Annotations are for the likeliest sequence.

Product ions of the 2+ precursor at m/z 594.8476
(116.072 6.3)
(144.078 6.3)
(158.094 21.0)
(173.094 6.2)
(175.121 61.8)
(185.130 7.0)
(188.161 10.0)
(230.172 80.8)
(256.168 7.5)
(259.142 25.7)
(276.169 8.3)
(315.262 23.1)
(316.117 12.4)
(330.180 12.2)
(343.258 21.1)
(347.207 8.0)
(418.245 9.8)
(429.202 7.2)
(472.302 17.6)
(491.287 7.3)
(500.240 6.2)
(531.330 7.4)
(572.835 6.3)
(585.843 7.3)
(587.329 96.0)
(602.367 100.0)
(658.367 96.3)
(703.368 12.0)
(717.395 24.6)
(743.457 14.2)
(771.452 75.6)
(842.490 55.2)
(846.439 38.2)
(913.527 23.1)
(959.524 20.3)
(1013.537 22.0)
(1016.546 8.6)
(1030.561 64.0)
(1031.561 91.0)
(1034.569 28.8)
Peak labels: y_1 +R 175.121, y_2 +T 276.169, y_3 +A 347.207, y_4 +A 418.245, y_5 +L 531.330, y_6 +A 602.367, y_7 +D 717.395, y_8 +E 846.439, b_1 +[+229.1629]-I 343.258, b_2 +E 472.302, b_3 +D 587.329, b_4 +A 658.367, b_5 +L 771.452, b_6 +A 842.490, b_7 +A 913.527, y_1-NH3 158.094, y_2-NH3 259.142, y_3-NH3 330.180, a_1 315.262, a_5 743.457, parent-H2O^2 585.843, int(AT) 173.094, int(AL) 185.130, int(ALA) 256.168, int(EDA) 316.117, int(EDAL) 429.202, intact tag 230.172
Suggested sequence: [+229.1629]-IEDALAATR
Posterior probability: 0.99
Elemental formula: C48[13C]4H90N13[15N]O17
Calculated monoisotopic mass: 1187.6713 Da
Bonds covered: 8 of 8
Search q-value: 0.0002
Source protein: Chaperonin GroEL (groEL, B8FNT7)
Precursor neutral mass: 1187.681 Da

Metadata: This sample is of Desulfitobacterium hafniense DCB-2 origin. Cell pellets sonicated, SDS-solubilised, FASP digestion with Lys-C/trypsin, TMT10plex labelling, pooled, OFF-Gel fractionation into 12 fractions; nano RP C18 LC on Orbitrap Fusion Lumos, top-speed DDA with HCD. Sample conditions: strain: DCB-2; material: cells; extract: OFF-Gel peptide fraction; fraction: 01. For digestion, trypsin was used. Spectra from Orbitrap Fusion Lumos, fragmentation method HCD.